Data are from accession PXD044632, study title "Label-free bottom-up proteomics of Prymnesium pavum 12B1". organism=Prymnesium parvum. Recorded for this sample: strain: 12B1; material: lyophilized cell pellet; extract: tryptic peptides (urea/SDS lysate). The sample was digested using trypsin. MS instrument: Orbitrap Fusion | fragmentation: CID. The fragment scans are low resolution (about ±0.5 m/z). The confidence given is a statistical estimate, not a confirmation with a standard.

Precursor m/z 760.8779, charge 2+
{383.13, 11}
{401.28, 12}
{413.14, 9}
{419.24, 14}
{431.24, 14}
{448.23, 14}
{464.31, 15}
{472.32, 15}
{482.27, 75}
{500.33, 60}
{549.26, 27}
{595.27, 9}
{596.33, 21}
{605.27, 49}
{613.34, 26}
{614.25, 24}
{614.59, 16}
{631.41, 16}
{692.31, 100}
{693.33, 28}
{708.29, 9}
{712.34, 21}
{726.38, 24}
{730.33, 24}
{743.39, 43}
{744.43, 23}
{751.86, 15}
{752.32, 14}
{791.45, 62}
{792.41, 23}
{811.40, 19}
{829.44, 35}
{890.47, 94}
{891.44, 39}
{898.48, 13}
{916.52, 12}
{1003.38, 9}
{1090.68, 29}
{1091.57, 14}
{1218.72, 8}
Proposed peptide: TGGSQSIVVSGESGAGK
Est. probability: 99%
Modifications: none
Formula: C61H105N19O26
Precursor mass error: -4.3 ppm
Explained intensity: 68%
Backbone bonds with an ion: 7 of 16
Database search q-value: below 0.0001
Protein: Calmodulin (AB1Y20_003034, A0AB34JAQ5)
Organism: Prymnesium parvum
Measured neutral mass: 1519.741 Da
Fragment assignments:
401.28: y(5)-H2O
413.14: b(5)-H2O
419.24: y(5)
431.24: b(5)
500.33: b(6)-H2O
605.27: y(7)
613.34: b(7)-H2O
631.41: b(7)
692.31: y(8)
693.33: y(8) isotope
712.34: b(8)-H2O
730.33: b(8)
751.86: parent-H2O²⁺
791.45: y(9)
792.41: y(9) isotope
811.40: b(9)-H2O
829.44: b(9)
890.47: y(10)
891.44: y(10) isotope
898.48: b(10)-H2O
916.52: b(10)
1090.68: y(12)
1091.57: y(12) isotope
1218.72: y(13)